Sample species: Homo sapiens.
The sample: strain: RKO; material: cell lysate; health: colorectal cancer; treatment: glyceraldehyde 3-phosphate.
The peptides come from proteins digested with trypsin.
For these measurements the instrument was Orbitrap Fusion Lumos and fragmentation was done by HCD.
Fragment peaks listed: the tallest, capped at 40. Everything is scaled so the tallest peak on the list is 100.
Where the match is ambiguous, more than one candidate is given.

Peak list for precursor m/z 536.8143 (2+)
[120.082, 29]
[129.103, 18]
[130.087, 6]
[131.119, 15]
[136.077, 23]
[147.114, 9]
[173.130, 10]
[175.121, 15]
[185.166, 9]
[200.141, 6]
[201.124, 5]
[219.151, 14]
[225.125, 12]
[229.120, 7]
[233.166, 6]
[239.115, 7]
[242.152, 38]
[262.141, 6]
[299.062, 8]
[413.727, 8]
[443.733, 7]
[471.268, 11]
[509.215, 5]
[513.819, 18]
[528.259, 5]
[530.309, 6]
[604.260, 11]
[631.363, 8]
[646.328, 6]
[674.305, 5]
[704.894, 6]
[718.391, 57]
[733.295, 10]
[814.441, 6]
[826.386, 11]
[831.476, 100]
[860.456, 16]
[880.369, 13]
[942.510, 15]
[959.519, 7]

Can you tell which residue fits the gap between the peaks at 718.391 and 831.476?
For a gap of 113.085, the match is leucine or isoleucine (L/I), with residue mass 113.084.

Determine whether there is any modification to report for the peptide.
No, none.

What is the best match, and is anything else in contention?
#1 LQISTNLQR	confident, 99%

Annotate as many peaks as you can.
173.130: int(IS-28)
175.121: y1
201.124: int(IS)
225.125: b2-17
242.152: b2
471.268: y8-18^2
530.309: y4
631.363: y5
718.391: y6
831.476: y7
942.510: y8-17

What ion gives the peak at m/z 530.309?
The ion observed at m/z 530.309 is y4. It represents the last 4 residues (NLQR), charge 1+.